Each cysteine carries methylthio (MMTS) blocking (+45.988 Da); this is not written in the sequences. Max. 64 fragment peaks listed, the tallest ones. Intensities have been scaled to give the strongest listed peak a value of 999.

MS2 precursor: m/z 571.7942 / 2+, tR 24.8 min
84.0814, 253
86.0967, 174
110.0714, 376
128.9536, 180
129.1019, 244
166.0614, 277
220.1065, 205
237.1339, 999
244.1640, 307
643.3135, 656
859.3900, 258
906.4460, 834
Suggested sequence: VHSSPSSNSLK
Match probability: 0.60
Not ruled out: another sequence or form (confidence 0.40)
Neutral mass: 1141.574 Da
Ion assignments:
84.0814, 253 (imm. K-NH3)
86.0967, 174 (imm. L/I)
110.0714, 376 (imm. H)
128.9536, 180 (unknown)
129.1019, 244 (y1-H2O)
166.0614, 277 (unknown)
220.1065, 205 (unknown)
237.1339, 999 (b2)
244.1640, 307 (unknown)
643.3135, 656 (unknown)
859.3900, 258 (unknown)
906.4460, 834 (y9)

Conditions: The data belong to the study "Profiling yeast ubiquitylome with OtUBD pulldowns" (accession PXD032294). Taxon: Saccharomyces cerevisiae. Sample details: material: whole cell lysate, affinity pulldown eluate; medium: YPD; time: mid-exponential phase. The sample was digested using trypsin. The spectra were recorded on Q Exactive.